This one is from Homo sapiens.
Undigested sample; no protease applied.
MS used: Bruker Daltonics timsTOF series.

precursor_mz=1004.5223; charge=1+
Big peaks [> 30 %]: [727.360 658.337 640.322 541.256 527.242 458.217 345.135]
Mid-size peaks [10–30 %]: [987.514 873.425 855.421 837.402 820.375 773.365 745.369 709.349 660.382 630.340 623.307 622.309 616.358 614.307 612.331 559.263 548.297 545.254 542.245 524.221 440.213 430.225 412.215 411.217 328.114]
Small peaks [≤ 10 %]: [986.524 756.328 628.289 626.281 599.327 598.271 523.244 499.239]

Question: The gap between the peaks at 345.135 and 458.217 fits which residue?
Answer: The separation is 113.082, consistent with leucine or isoleucine (L/I) at residue mass 113.084.

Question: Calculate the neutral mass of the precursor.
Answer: The value is 1003.515 Da, the product of (m/z − 1.00728) and 1.

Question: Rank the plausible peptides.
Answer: TQDLTVSQL, almost certain

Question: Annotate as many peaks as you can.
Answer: 345.135 b3; 430.225 a4; 458.217 b4; 541.256 b5-18; 559.263 b5; 640.322 b6-18; 660.382 y6; 873.425 b8

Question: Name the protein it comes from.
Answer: Centrosomal protein 43 (CEP43, O95684), residues 380 to 388.

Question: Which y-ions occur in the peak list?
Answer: y6.